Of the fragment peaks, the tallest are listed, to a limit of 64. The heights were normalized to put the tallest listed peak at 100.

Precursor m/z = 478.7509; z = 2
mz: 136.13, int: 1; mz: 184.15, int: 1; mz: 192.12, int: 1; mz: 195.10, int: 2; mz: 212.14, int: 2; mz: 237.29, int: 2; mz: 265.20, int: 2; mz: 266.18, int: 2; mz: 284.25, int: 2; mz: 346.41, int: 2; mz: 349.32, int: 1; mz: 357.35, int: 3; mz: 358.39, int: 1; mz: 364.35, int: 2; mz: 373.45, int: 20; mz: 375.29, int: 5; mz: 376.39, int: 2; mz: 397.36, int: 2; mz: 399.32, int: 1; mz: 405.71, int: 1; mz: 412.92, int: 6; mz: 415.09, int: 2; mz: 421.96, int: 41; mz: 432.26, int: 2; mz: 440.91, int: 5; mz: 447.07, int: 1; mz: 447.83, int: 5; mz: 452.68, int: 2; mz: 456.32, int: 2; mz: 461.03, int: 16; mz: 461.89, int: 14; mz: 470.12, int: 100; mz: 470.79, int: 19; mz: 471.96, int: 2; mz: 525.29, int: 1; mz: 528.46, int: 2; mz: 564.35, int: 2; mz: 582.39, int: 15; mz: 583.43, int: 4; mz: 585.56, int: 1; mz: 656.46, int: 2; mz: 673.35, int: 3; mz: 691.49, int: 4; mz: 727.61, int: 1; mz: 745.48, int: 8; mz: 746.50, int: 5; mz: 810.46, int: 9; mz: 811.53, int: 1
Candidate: NPYGQIHK - 99%
Modified residues: none
Chemical formula: C43H65N13O12
Share of listed intensity explained: 67%
Cleavages seen: 5 of 7
Measured neutral mass: 955.487 Da
Order not shown by the fragments: G4-I6
Peak annotations:
195.10 b2-NH3
212.14 b2
357.35 b3-H2O
373.45 y6++
375.29 b3
376.39 b3 iso1
421.96 y7++
470.12 p-H2O++
564.35 y5-H2O
582.39 y5
583.43 y5 iso1
673.35 b6
745.48 y6
746.50 y6 iso1
810.46 b7
811.53 b7 iso1

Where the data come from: The study covers Bathymodiolus thermophilus and Bathymodiolus azoricus. Sample conditions: material: gill tissue. The protease here was trypsin. Fragment tolerance: 0.5 m/z.